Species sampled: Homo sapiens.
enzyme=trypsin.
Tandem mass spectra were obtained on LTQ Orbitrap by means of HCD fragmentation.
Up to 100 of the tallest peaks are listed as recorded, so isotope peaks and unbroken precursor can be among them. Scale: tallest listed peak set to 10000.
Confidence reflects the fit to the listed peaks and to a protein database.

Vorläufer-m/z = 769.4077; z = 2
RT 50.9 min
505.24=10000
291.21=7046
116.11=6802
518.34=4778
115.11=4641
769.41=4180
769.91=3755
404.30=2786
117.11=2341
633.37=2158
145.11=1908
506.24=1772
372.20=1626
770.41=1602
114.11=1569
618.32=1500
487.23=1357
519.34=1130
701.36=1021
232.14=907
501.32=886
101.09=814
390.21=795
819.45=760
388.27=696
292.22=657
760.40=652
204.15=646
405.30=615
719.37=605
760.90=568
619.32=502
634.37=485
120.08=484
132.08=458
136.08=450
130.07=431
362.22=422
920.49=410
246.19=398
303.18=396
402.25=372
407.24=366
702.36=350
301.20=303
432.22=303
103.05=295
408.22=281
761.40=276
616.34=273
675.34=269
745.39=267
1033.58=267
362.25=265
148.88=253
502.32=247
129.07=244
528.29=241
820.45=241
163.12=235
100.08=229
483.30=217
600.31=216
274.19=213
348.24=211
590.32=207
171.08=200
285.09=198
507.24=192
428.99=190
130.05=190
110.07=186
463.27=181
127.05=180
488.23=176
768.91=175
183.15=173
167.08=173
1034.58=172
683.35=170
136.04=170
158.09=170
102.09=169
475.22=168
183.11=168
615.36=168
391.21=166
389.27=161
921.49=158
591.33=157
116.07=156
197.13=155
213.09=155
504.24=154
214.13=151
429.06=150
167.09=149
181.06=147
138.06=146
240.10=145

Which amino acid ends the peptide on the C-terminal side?
Residue: lysine (K).

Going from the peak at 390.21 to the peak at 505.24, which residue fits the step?
Subtraction gives 115.03, which matches the residue mass of aspartate (D) (115.03).

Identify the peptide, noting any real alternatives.
[iTRAQ4plex]-SASDLTWDNLK[iTRAQ4plex]
Match probability: 0.99

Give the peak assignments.
b4	505.24
y1	291.21
reporter ion	116.11
y3	518.34
reporter ion	115.11
prec(2+)	769.41
prec(2+) M+1	769.91
y2	404.30
reporter ion	117.11
y4	633.37
whole tag	145.11
b4 M+1	506.24
b3-H2O	372.20
prec(2+) M+2	770.41
reporter ion	114.11
b5	618.32
b4-H2O	487.23
y3 M+1	519.34
b6-H2O	701.36
b1	232.14
y3-NH3	501.32
b3	390.21
y5	819.45
y1 M+1	292.22
prec-H2O(2+)	760.40
a1	204.15
y2 M+1	405.30
b6	719.37
prec-H2O(2+) M+1	760.90
b5 M+1	619.32
y4 M+1	634.37
a3	362.22
y6	920.49
b2	303.18
b6-H2O M+1	702.36
prec-H2O(2+) M+2	761.40
y4-NH3	616.34
y7	1033.58
y3-NH3 M+1	502.32
y5 M+1	820.45
b5-H2O	600.31
y1-NH3	274.19
a5	590.32
b4 M+2	507.24
b4-H2O M+1	488.23
y7 M+1	1034.58
y4-H2O	615.36
b3 M+1	391.21
y6 M+1	921.49
a5 M+1	591.33